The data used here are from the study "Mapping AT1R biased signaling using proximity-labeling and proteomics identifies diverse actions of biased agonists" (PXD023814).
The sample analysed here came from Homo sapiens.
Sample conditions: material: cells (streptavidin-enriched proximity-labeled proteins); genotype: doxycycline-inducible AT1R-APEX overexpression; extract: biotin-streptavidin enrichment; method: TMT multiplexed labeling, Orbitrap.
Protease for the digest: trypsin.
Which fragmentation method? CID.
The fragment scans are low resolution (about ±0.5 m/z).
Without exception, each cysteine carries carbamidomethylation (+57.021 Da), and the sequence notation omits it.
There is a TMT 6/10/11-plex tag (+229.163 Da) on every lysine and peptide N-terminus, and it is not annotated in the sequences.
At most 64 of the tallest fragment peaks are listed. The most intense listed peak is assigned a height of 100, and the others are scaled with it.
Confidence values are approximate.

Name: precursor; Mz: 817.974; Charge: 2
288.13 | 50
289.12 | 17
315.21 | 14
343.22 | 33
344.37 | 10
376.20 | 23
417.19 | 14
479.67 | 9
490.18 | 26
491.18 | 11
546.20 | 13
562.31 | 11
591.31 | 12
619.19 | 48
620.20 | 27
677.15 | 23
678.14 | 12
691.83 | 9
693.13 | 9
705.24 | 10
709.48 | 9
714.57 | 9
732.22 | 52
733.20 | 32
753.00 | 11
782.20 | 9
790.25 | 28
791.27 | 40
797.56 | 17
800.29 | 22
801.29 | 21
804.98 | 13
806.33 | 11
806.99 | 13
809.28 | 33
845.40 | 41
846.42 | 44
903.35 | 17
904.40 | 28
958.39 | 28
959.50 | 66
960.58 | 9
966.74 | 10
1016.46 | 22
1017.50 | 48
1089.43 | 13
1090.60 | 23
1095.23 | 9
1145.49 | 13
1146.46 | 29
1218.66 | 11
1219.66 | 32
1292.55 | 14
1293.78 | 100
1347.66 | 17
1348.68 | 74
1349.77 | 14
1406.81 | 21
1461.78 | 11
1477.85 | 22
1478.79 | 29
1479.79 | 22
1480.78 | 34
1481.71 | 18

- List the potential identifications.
  LFELILMEEIR, probability 99%

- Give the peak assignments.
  {"y2 +IR": 288.13, "y3 +E": 417.19, "y4 +E": 546.20, "y5 +M": 677.15, "y6 +L": 790.25, "y7 +I": 903.35, "y8 +L": 1016.46, "y9 +E": 1145.49, "y10 +F": 1292.55, "b1 +L": 343.22, "b2 +F": 490.18, "b3 +E": 619.19, "b4 +L": 732.22, "b5 +I": 845.40, "b6 +L": 958.39, "b7 +M": 1089.43, "b8 +E": 1218.66, "b9 +E": 1347.66, "a1": 315.21, "a3": 591.31, "prec-H2O++": 809.28, "b2 iso1": 491.18, "y5 iso1": 678.14, "b4 iso1": 733.20}